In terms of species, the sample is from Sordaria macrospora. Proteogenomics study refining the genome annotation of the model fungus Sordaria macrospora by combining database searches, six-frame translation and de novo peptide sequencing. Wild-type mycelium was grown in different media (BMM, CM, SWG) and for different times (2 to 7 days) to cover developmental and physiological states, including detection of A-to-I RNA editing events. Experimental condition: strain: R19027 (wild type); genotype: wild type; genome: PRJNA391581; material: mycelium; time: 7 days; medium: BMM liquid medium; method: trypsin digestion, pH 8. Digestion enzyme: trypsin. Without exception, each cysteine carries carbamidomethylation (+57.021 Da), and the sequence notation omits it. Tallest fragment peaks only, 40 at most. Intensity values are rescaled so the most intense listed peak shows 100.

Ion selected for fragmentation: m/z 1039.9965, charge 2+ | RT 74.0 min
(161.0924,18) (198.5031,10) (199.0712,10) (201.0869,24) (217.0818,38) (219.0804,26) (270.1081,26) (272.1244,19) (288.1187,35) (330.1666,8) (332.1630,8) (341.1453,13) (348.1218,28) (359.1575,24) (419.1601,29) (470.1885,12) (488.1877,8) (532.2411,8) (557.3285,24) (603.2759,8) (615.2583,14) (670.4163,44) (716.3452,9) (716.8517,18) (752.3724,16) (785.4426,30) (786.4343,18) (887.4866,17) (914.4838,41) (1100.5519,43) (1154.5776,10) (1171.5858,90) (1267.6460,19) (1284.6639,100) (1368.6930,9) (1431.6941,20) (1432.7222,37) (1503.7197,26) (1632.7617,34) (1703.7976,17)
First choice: KVTDLLDEGEAIM[Oxidation]AEASEAA - 0.90
Mods: oxidation on M13 | Elemental formula: C86H143N21O36S | Error: +2.8 ppm | Explained intensity: 73% | Backbone bonds with an ion: 9 of 19 | From protein: Dynein heavy chain, cytoplasmic (SMACR_00761, A0A8S9A2I0) | Organism: Sordaria macrospora | Observed mass: 2077.978 Da | Stretches of unproven order: K1-L5, G9-E10, A14-E18
Explained peaks:
(161.0924,18) [y2] (198.5031,10) [?] (199.0712,10) [internal TD-H2O] (201.0869,24) [internal EA] (217.0818,38) [internal TD] (219.0804,26) [internal M[Oxidation]A] (270.1081,26) [internal EAS-H2O] (272.1244,19) [y3-H2O] (288.1187,35) [internal EAS] (330.1666,8) [internal TDL] (332.1630,8) [internal AIM[Oxidation]] (341.1453,13) [?] (348.1218,28) [internal M[Oxidation]AE] (359.1575,24) [y4-H2O] (419.1601,29) [internal M[Oxidation]AEA] (470.1885,12) [?] (488.1877,8) [?] (532.2411,8) [?] (557.3285,24) [b5] (603.2759,8) [?] (615.2583,14) [?] (670.4163,44) [b6] (716.3452,9) [b13^2] (716.8517,18) [?] (752.3724,16) [?] (785.4426,30) [b7] (786.4343,18) [?] (887.4866,17) [?] (914.4838,41) [b8] (1100.5519,43) [b10] (1154.5776,10) [b11-NH3] (1171.5858,90) [b11] (1267.6460,19) [b12-NH3] (1284.6639,100) [b12] (1368.6930,9) [?] (1431.6941,20) [b13] (1432.7222,37) [?] (1503.7197,26) [?] (1632.7617,34) [?] (1703.7976,17) [?]